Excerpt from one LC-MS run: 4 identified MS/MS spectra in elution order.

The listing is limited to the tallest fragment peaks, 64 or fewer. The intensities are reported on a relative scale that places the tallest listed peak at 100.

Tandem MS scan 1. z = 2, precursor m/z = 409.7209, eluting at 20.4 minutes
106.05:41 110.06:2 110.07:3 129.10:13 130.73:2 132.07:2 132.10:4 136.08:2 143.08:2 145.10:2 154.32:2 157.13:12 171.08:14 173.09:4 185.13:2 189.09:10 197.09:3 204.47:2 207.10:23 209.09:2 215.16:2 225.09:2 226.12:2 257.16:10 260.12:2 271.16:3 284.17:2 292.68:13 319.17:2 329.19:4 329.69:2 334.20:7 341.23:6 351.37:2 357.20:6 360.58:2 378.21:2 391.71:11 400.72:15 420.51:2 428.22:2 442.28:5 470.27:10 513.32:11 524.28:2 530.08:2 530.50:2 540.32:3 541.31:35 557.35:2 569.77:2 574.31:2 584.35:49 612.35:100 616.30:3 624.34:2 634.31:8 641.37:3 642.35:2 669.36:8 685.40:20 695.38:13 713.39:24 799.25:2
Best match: AIREAATS, 0.90
Ion assignments:
  106.05 y1+
  207.10 y2+
  634.31 y6+
  185.13 b2+
  341.23 b3+
  470.27 b4+
  541.31 b5+
  271.16 b5++
  612.35 b6+
  713.39 b7+
  357.20 b7++
  189.09 y2-H2O+
  260.12 y3-H2O+
  616.30 y6-H2O+
  524.28 b5-NH3+
  695.38 b7-H2O+
  157.13 a2+
  442.28 a4+
  513.32 a5+
  584.35 a6+
  685.40 a7+
  400.72 p-H2O++
  143.08 AA internal
  145.10 AT-CO internal
  173.09 AT internal

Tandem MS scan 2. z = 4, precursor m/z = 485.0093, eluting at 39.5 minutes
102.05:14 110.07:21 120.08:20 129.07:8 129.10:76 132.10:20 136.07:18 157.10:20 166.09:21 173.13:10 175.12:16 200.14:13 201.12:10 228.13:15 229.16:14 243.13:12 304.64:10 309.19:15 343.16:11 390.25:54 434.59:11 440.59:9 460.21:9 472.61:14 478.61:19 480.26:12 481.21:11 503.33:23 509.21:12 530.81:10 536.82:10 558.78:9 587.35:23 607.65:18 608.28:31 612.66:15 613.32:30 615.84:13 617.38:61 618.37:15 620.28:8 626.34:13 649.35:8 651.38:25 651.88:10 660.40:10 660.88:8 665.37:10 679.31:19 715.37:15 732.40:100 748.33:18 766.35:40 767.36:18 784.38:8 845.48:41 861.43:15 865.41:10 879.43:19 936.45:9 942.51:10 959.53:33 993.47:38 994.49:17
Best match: VGAENHVASLNLDNISKR, 0.99
Ion assignments:
  175.12 y1+
  390.25 y3+
  503.33 y4+
  617.38 y5+
  309.19 y5++
  732.40 y6+
  845.48 y7+
  959.53 y8+
  480.26 y8++
  536.82 y9++
  615.84 y11++
  665.37 y12++
  613.32 y17+++
  157.10 b2+
  228.13 b3+
  608.28 b6+
  304.64 b6++
  865.41 b9+
  715.37 y6-NH3+
  942.51 y8-NH3+
  129.10 a2+
  200.14 a3+
  129.07 GA internal
  173.13 SL-CO internal
  201.12 SL internal
  102.05 E immonium
  110.07 H immonium

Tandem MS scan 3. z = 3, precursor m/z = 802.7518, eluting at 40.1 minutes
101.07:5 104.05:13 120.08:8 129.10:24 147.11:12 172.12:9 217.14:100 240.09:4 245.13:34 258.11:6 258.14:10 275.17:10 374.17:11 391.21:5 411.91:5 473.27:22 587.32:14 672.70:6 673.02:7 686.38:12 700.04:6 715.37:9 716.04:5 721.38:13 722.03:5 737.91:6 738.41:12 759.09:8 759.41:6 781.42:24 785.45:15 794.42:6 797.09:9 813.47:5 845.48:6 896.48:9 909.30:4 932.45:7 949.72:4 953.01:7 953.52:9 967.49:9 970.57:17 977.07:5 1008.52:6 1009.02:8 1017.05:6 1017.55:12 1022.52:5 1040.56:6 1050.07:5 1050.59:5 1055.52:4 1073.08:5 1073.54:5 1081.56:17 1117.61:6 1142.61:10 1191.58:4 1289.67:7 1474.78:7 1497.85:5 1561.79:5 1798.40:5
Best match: MIEQNTKSPLFM(+15.99)GKVVNPTQK, 0.99
Ion assignments:
  147.11 y1+
  275.17 y2+
  473.27 y4+
  587.32 y5+
  686.38 y6+
  785.45 y7+
  970.57 y9+
  1117.61 y10+
  1474.78 y13+
  737.91 y13++
  781.42 y14++
  845.48 y15++
  953.01 y17++
  1017.05 y18++
  1081.56 y19++
  721.38 y19+++
  245.13 b2+
  374.17 b3+
  932.45 b8+
  1289.67 b11+
  967.49 b17++
  129.10 y1-H2O+
  258.14 y2-NH3+
  1497.85 y14-CH4SO+
  1008.52 y18-NH3++
  217.14 a2+
  797.09 p-NH3+++
  258.11 EQ internal
  101.07 Q immonium
  104.05 M immonium
  120.08 F immonium
  953.52 y17++ isotope
  1009.02 y18-NH3++ isotope
  1017.55 y18++ isotope

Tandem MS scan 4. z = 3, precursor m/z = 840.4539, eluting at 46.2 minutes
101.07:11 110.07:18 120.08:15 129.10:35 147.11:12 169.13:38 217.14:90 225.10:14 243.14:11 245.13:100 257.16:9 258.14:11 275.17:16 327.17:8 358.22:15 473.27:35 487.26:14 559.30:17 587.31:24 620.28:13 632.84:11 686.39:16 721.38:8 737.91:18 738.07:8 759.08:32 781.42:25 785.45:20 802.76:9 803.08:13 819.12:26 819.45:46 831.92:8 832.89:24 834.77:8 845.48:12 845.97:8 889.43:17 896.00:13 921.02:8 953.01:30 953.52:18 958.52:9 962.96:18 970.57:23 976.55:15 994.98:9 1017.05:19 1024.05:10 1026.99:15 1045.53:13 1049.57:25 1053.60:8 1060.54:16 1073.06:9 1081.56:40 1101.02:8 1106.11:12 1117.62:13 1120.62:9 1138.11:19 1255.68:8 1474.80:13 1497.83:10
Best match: LMIEQNTKSPLFM(+15.99)GKVVNPTQK, 0.90
Ion assignments:
  147.11 y1+
  275.17 y2+
  473.27 y4+
  587.31 y5+
  686.39 y6+
  785.45 y7+
  970.57 y9+
  1117.62 y10+
  559.30 y10++
  632.84 y11++
  1474.80 y13+
  737.91 y13++
  781.42 y14++
  845.48 y15++
  896.00 y16++
  953.01 y17++
  1017.05 y18++
  1081.56 y19++
  721.38 y19+++
  1138.11 y20++
  759.08 y20+++
  802.76 y21+++
  245.13 b2+
  358.22 b3+
  487.26 b4+
  1045.53 b9+
  1255.68 b11+
  1024.05 b18++
  129.10 y1-H2O+
  257.16 y2-H2O+
  258.14 y2-NH3+
  953.52 y9-NH3+
  921.02 y17-CH4SO++
  1049.57 y19-CH4SO++
  1073.06 y19-NH3++
  1106.11 y20-CH4SO++
  958.52 b17-NH3++
  217.14 a2+
  819.12 p-CH4SO+++
  834.77 p-NH3+++
  243.14 IE internal
  327.17 PTQ internal
  101.07 Q immonium
  120.08 F immonium
  819.45 p-CH4SO+++ isotope

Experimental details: The biological source of the sample is Homo sapiens. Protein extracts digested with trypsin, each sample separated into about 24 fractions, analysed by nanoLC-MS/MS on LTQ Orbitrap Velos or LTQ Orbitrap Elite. The data were collected using HCD fragmentation.